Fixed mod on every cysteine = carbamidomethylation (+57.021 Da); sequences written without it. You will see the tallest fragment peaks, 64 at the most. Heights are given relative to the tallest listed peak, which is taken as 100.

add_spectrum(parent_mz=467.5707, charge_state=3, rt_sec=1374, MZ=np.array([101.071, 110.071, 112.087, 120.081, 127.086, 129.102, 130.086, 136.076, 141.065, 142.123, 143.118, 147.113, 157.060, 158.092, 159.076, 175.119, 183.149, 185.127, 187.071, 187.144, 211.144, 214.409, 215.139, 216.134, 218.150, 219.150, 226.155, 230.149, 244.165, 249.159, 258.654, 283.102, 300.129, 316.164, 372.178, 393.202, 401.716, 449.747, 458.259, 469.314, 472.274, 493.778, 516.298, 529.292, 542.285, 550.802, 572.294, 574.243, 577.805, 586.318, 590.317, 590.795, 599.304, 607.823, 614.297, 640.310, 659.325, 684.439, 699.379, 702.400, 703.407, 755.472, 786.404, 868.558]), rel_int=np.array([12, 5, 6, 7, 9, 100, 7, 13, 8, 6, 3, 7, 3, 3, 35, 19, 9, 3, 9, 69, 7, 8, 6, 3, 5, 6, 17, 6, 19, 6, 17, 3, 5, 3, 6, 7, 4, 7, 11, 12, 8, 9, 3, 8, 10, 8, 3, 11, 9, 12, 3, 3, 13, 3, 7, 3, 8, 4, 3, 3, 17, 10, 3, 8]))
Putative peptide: DANNALK(carb)DANRR - probable, 90%
Molecular formula: C54H93N23O21; Precursor mass error: -1.0 ppm; Matched intensity: 28%; Backbone bonds with an ion: 8 of 11; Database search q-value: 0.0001; Protein: Paramyosin (DPMN_112278, A0A9D4QQI0)
Annotated peaks: immonium R-NH3 at 112.09, y_1-NH3 at 158.09, a_2 at 159.08, y_1 at 175.12, b_2 at 187.07, y_4(2+) at 258.65, b_3-H2O at 283.10, int. ANN at 300.13, y_5(2+) at 316.16, y_6-NH3(2+) at 393.20, y_6(2+) at 401.72, y_7-NH3(2+) at 449.75, y_7(2+) at 458.26, y_8(2+) at 493.78, y_4 at 516.30, y_9-NH3(2+) at 542.29, y_9(2+) at 550.80, y_10-NH3(2+) at 599.30, y_10(2+) at 607.82, y_5-NH3 at 614.30

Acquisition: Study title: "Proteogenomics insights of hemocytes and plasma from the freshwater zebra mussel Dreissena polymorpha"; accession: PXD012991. Sample: Dreissena polymorpha. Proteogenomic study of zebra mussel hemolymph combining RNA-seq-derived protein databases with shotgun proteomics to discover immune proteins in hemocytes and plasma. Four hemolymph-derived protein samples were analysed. The proteins were cleaved with trypsin. Mass spectrometer: Q Exactive.